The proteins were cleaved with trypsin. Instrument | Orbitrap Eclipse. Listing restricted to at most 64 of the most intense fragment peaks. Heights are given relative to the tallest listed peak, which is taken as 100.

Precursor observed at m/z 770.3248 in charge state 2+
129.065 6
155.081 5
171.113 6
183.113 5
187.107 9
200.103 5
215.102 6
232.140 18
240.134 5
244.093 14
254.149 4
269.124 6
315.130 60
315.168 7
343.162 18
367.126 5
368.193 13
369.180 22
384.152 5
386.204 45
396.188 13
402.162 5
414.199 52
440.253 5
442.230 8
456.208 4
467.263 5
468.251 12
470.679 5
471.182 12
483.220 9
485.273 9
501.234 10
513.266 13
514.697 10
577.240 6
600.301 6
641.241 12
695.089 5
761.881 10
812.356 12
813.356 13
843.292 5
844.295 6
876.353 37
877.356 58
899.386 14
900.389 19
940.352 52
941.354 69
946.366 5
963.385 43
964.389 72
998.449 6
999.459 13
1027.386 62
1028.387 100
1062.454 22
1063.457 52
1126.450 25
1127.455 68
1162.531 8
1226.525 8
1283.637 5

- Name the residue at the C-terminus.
  R = arginine.

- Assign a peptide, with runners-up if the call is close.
    AGADVVSPSDM[Oxidation]M[Oxidation]DGR: 99%

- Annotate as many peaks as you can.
  129.065 [b2]; 200.103 [b3]; 232.140 [y2]; 244.093 [internal GAD]; 315.130 [b4]; 343.162 [internal GADV]; 386.204 [a5]; 396.188 [b5-H2O]; 414.199 [b5]; 470.679 [y8^2+]; 485.273 [a6]; 513.266 [b6]; 577.240 [y5-CH4SO]; 600.301 [b7]; 641.241 [y5]; 843.292 [y7]; 876.353 [y8-CH4SO]; 940.352 [y8]; 963.385 [y9-CH4SO]; 1027.386 [y9]; 1062.454 [y10-CH4SO]; 1126.450 [y10]

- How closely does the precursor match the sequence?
  That is an error of +0.6 ppm, since the calculated m/z is 770.3243.

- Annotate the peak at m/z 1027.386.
  The identity of the m/z 1027.386 peak is y9: the last 9 residues (SPSDMMDGR), charge 1+.